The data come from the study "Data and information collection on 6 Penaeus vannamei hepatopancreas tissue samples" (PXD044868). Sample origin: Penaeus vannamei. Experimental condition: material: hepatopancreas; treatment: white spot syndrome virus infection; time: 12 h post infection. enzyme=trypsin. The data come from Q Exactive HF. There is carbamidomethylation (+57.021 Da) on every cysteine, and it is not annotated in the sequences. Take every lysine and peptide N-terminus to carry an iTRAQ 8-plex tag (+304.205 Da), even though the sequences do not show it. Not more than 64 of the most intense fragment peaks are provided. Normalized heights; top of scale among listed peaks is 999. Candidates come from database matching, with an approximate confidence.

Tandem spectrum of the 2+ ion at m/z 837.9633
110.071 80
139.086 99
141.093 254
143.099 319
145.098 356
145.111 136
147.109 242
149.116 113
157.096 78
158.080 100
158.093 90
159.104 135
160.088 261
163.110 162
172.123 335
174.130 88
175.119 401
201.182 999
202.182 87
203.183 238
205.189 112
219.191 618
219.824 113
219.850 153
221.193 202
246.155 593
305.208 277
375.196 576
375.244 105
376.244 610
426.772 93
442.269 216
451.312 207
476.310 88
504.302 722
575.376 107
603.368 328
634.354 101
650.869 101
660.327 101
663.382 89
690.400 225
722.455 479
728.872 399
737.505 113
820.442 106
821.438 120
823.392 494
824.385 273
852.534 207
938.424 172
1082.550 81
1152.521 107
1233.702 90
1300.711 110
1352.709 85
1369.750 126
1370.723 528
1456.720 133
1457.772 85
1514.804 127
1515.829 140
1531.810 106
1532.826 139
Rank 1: KDYLGDEAR [99%]
Mods: only the fixed ones; Monoisotopic mass: 1673.9198 Da; Backbone bonds with an ion: 6 of 8; Source protein: Deoxyhypusine hydroxylase (C7M84_001682, A0A3R7PQN5); Protein positions: 217-225; Species: Penaeus vannamei; Measured neutral mass: 1673.912 Da
Interpreted peaks: y2 (246.155) | y3 (375.196) | y7 (823.392) | y1 (175.119) | b2 (852.534) | y8 (938.424) | b1 (737.505) | b6 (1300.711) | y6 (660.327) | b6^2 (650.869) | y1-17 (158.093)